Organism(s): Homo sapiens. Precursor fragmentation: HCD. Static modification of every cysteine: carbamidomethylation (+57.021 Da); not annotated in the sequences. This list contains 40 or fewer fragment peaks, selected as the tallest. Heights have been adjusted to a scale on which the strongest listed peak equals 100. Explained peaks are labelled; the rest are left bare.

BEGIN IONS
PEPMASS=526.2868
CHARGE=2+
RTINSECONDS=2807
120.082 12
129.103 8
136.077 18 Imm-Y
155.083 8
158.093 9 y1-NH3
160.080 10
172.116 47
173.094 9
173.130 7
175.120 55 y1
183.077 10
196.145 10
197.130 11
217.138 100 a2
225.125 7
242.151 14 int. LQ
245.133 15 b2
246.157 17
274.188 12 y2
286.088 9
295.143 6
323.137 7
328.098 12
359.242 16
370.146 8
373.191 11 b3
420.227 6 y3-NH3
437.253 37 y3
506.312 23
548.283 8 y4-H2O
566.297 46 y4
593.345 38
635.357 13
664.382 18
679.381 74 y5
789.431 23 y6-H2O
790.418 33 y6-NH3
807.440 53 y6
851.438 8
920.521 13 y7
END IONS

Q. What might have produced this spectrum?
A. MLQLEYVR [99%]

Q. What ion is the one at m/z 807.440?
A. Peak at m/z 807.440, assigned y6: the last 6 residues (QLEYVR), charge 1+.

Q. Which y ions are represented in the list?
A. y1, y2, y3, y4, y5, y6 and y7.